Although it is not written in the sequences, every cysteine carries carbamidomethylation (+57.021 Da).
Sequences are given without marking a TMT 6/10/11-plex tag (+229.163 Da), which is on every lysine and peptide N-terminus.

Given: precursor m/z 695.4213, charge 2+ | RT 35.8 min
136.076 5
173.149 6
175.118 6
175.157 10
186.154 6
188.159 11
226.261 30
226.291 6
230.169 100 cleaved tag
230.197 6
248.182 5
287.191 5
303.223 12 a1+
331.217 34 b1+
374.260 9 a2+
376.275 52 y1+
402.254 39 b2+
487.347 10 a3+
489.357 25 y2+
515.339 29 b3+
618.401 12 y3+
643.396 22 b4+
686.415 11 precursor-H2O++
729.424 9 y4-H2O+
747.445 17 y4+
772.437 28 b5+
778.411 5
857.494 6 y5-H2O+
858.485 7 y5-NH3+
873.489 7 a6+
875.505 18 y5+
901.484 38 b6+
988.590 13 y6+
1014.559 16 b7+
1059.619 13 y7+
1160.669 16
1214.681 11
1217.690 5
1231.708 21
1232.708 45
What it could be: {"TALQEEIK": "almost certain, 99%"}
Mods: only the fixed ones; Calculated mass: 1388.8281 Da; Error: -0.0 ppm; Matched intensity: 73%; Bond coverage: 7 of 7; Stretches of unproven order: none

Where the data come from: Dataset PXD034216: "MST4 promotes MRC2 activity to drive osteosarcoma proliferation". Sample from Homo sapiens. Sample details: strain: SaOS-2; material: osteosarcoma cells; tmt mix: MST4 overexpression and empty vector control, three replicates each. The peptides come from proteins digested with trypsin. Measured on Orbitrap Fusion (HCD).